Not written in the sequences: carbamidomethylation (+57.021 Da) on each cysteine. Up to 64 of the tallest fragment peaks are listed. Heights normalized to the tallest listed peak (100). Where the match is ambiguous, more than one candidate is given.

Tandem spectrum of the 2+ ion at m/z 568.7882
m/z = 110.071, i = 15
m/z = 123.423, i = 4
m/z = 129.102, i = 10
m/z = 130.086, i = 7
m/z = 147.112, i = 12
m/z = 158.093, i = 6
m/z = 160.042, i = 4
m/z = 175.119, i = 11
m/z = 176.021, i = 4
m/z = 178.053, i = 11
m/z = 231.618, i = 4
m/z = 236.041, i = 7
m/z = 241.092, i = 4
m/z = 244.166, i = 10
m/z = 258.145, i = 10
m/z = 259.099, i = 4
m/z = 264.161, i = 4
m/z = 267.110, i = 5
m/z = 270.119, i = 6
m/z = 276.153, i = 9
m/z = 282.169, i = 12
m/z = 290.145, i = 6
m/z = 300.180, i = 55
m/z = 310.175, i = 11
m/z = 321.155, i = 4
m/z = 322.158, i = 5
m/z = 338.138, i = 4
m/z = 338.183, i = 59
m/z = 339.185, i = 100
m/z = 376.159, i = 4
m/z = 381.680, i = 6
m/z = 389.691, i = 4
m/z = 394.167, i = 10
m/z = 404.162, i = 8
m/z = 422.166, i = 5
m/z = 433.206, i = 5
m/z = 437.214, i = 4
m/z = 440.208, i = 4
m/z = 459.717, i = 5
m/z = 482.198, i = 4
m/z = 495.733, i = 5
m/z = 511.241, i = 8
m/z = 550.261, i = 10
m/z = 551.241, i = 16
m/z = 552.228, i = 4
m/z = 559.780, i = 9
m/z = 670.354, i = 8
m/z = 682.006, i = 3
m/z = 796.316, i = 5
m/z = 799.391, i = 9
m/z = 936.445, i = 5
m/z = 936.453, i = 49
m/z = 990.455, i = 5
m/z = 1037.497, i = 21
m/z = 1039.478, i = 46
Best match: VTHEGHTVEK
How sure: very strong
Also possible: n/a
Backbone bonds with an ion: 7 of 9; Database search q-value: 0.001; Peptide ends: one end was not made by the enzyme; Order not shown by the fragments: G5-T7
Peak assignments:
110.07: immonium H
129.10: y1-H2O
130.09: y1-NH3
147.11: y1
258.15: y2-H2O
276.15: y2
338.18: b3
381.68: b7 2+
459.72: y8-H2O 2+
495.73: b9 2+
559.78: precursor-H2O 2+
670.35: y6
799.39: y7
936.45: y8
990.46: b9
1037.50: y9

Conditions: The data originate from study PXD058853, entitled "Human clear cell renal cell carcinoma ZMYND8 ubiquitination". Source species: Homo sapiens. The sample: strain: HEK293T; material: cell lysate immunoprecipitate; genotype: overexpression of tagged ZMYND8, ubiquitin and SPOP. Proteins were digested with trypsin. Data acquired on LTQ Orbitrap Elite. The software merged each recognised isotope cluster into one peak at charge 1.